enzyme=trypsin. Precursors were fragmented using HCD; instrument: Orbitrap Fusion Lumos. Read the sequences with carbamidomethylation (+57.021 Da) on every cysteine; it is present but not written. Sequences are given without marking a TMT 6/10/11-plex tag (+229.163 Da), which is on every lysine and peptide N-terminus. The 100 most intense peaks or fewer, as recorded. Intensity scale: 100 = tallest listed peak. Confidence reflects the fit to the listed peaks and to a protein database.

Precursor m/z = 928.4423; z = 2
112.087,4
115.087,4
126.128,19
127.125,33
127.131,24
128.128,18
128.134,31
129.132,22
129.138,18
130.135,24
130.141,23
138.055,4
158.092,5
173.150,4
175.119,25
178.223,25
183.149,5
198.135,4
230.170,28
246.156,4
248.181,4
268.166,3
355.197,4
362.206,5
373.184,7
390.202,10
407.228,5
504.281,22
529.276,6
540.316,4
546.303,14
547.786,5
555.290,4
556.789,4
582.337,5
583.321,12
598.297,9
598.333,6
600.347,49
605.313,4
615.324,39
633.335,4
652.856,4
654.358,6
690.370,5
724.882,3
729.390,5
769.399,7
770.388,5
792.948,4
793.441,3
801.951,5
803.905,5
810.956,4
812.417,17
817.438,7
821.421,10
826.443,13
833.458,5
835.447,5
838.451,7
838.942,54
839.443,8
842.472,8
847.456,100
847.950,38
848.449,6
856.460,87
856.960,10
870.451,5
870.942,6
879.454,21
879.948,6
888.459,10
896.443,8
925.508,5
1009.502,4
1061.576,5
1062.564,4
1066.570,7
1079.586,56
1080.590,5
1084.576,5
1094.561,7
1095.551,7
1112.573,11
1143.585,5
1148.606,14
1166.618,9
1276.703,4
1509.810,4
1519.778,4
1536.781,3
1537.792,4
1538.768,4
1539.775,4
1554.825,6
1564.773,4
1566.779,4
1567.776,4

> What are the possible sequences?
CRS[Phospho]PGM[Oxidation]LEPLGSAR - 99%

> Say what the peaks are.
112.087: imm(R-NH3); 126.128: tag reporter; 127.125: tag reporter; 127.131: tag reporter; 128.128: tag reporter; 128.134: tag reporter; 129.132: tag reporter; 129.138: tag reporter; 130.135: tag reporter; 130.141: tag reporter; 158.092: y1-NH3; 175.119: y1; 230.170: cleaved tag; 246.156: y2; 268.166: internal PLG; 355.197: internal PLGS; 362.206: a1; 373.184: y4-NH3; 390.202: b1; 529.276: b2-NH3; 546.303: b2; 582.337: y6-H2O; 583.321: y6-NH3; 600.347: y6; 615.324: b3-H3PO4; 729.390: y7; 769.399: b5-H3PO4; 842.472: y8; 879.454: p-H3PO4^2; 879.948: p-H3PO4^2 13C; 896.443: p-CH4SO^2; 925.508: y9-CH4SO; 1079.586: y11-CH4SO; 1080.590: y11-CH4SO 13C; 1143.585: y11

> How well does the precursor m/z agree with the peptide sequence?
The error is +0.9 ppm, given a calculated m/z of 928.4415.

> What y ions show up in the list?
y1, y2, y6, y7, y8 and y11.